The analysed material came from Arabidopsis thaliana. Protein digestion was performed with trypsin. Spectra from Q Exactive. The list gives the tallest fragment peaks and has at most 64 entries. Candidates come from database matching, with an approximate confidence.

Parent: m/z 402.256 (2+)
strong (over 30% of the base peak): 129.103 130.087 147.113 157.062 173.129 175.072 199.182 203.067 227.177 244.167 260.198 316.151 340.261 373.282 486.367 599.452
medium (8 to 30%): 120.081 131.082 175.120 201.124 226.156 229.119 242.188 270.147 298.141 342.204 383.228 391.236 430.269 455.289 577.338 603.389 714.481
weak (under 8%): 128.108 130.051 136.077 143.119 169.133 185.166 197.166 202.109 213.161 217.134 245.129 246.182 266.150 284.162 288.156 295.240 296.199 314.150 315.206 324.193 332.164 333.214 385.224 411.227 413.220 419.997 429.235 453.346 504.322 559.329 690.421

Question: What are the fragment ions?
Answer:
147.113,y1 +K
246.182,y2 +V
333.214,y3 +S
430.269,y4 +P
577.338,y5 +F
690.421,y6 +L
227.177,b2 +LL
129.103,y1-18
130.087,y1-17
315.206,y3-18
559.329,y5-18
199.182,a2
266.150,internal PSV-18
284.162,internal PSV
314.150,internal FPS-18
332.164,internal FPS
120.081,imm(F)

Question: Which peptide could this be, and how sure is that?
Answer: {"LLFPSVK": 0.99}

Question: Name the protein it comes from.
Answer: Glycerol-3-phosphate dehydrogenase [NAD(+)] 1, chloroplastic (DHAPRD, Q9SCX9), residues 294 to 300; number of other genes with the same peptide: 4.

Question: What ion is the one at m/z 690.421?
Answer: The identity of the m/z 690.421 peak is y6: the last 6 residues (LFPSVK), charge 1+.

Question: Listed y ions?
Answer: y1, y2, y3, y4, y5 and y6.